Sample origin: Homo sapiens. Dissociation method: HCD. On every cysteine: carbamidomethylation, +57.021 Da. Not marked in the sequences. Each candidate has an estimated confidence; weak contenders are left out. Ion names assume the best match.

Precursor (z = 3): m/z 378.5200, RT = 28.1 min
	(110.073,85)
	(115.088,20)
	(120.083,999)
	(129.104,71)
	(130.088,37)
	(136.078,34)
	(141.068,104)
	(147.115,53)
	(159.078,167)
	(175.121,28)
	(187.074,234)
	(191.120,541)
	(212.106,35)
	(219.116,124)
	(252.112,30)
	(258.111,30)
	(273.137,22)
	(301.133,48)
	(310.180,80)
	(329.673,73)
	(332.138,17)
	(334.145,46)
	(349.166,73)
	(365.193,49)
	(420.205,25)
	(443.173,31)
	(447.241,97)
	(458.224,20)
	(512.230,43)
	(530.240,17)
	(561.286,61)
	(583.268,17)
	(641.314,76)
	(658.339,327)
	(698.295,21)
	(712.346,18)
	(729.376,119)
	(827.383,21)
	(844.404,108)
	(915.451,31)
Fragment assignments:
- immonium H, 110.073
- immonium F, 120.083
- y1-H2O, 129.104
- y1-NH3, 130.088
- immonium Y, 136.078
- y1, 147.115
- int. AD-CO, 159.078
- int. AD, 187.074
- a2, 191.120
- int. PN, 212.106
- b2, 219.116
- int. NH, 252.112
- int. ADA, 258.111
- int. HY-CO, 273.137
- int. HY, 301.133
- y2, 310.180
- y5++, 329.673
- int. FAD, 334.145
- int. PNH, 349.166
- y6++, 365.193
- int. APNH, 420.205
- y3, 447.241
- y8++, 458.224
- int. PNHY, 512.230
- y4, 561.286
- y5-NH3, 641.314
- y5, 658.339
- y6-NH3, 712.346
- y6, 729.376
- y7-NH3, 827.383
- y7, 844.404
- y8, 915.451
Best hit: AFADAPNHYK - 0.99
Mods: none
Monoisotopic mass: 1132.5302 Da
Precursor error: +7.1 ppm
Intensity explained: 94%
Backbone bonds with an ion: 8 of 9
Source protein: TBC1 domain family member 22A (TBC1D22A, Q8WUA7)
Protein positions: 507-516
Precursor neutral mass: 1132.538 Da